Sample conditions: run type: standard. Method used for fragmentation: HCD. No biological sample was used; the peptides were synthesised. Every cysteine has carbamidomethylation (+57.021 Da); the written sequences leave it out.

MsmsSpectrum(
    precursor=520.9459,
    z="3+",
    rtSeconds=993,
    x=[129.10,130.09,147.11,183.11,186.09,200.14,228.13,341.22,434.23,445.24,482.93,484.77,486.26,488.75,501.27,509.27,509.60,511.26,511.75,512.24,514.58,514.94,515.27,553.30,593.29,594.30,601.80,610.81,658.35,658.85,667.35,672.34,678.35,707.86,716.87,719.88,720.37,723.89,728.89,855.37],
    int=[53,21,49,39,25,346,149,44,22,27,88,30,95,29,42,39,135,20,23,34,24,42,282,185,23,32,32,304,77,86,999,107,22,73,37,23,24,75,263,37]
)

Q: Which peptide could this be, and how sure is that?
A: NLIDHQRIHTGEK
Chance of being right: 0.99

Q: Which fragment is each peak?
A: 129.10 y1-H2O, 130.09 y1-NH3, 147.11 y1, 200.14 a2, 228.13 b2, 341.22 b3, 434.23 y4, 445.24 y11+++, 482.93 y12+++, 484.77 y8++, 514.94 precursor-H2O+++, 515.27 precursor-NH3+++, 553.30 y9++, 601.80 y10-H2O++, 610.81 y10++, 658.35 y11-H2O++, 658.85 y11-H2O++ iso1, 667.35 y11++, 707.86 b12++, 723.89 y12++